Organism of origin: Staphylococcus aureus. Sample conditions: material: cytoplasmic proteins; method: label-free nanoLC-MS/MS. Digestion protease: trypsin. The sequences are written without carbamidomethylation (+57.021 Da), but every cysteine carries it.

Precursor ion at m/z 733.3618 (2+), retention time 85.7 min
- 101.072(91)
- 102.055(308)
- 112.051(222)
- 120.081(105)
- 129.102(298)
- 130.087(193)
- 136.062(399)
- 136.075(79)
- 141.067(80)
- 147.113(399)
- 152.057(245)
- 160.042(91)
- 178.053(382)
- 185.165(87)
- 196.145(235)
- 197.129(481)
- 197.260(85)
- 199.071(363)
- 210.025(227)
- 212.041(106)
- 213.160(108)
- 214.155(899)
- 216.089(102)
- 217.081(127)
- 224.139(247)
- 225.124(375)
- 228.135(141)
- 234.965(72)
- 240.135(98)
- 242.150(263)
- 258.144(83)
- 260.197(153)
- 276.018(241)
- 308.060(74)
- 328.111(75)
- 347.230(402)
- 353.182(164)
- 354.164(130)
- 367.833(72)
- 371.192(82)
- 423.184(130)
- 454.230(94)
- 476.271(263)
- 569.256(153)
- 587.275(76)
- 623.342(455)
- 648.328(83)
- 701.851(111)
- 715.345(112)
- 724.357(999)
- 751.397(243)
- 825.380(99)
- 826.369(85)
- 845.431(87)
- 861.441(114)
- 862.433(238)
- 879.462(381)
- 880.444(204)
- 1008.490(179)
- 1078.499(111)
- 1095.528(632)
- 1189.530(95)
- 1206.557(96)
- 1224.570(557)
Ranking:
1. QLESEQQFESLK (confidence 0.99)
Elemental formula: C63H100N16O24
Precursor error: -0.4 ppm
Share of listed intensity explained: 66%
Bonds covered: 10 of 11
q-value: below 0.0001
Order taken from the database: Q1-L2
Annotation: a(1) 101.072, imm(E) 102.055, imm(F) 120.081, y(1)-H2O 129.102, y(1)-NH3 130.087, y(1) 147.113, internal ES-H2O 199.071, a(2) 214.155, internal ES 217.081, b(2)-H2O 224.139, b(2)-NH3 225.124, b(2) 242.150, y(2) 260.197, y(3) 347.230, b(3)-H2O 353.182, b(3)-NH3 354.164, b(3) 371.192, y(4) 476.271, b(5)-H2O 569.256, b(5) 587.275, y(5) 623.342, prec-H2O^2 724.357, y(6) 751.397, b(7)-H2O 825.380, b(7)-NH3 826.369, y(7)-H2O 861.441, y(7)-NH3 862.433, y(7) 879.462, y(8) 1008.490, y(9)-NH3 1078.499, y(9) 1095.528, y(10)-H2O 1206.557, y(10) 1224.570